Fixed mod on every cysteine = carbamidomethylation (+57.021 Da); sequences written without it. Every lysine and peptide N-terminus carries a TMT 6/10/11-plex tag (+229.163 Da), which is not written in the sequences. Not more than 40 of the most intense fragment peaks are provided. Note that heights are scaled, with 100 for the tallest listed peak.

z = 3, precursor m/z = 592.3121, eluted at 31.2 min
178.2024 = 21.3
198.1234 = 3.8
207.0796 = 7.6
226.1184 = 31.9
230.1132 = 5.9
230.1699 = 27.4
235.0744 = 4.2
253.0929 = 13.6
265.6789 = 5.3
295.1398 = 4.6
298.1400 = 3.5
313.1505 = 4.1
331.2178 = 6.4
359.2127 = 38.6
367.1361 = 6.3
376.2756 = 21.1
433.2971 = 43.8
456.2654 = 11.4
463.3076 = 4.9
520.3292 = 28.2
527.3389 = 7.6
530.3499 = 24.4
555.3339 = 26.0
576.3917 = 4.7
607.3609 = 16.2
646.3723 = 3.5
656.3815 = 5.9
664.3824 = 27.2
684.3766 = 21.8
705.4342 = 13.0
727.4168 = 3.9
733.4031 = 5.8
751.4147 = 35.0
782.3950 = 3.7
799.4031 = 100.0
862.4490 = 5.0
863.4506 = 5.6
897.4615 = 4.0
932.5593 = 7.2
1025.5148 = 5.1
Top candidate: EPVEDPQSGSSGK
Conf.: very strong
Modifications: only the fixed ones
Elemental formula: C69[13C]8H125N17[15N]2O28
Calculated mass: 1773.9151 Da
Matched intensity: 77%
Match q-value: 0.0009
Protein: Leucine-rich repeat flightless-interacting protein 1 (Lrrfip1, Q3UZ39)
Measured neutral mass: 1773.914 Da
Ion assignments: int(PQ-CO) 198.1234 | int(PQ) 226.1184 | whole tag 230.1699 | int(PQS-H2O) 295.1398 | int(PQS) 313.1505 | a1 331.2178 | b1 359.2127 | y1 376.2756 | y2 433.2971 | b2 456.2654 | y3 520.3292 | a3 527.3389 | b3 555.3339 | y4 607.3609 | y5-H2O 646.3723 | a4 656.3815 | y5 664.3824 | b4 684.3766 | y6-H2O 733.4031 | y6 751.4147 | b5 799.4031 | y7-NH3 862.4490

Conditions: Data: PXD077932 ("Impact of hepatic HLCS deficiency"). The sample was prepared from Mus musculus. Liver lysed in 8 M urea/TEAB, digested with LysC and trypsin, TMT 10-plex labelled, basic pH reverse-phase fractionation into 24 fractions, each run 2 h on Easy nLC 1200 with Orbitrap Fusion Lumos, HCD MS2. Recorded for this sample: run type: fraction series; material: liver; genotype: Hlcs floxed; time: 24 h fasted; tmt mix: eGFP-injected control and iCre-injected Hlcs liver knockout; fraction: 8. The proteins underwent trypsin digestion. The measurements used Orbitrap Fusion Lumos as the mass spectrometer and HCD for fragmentation.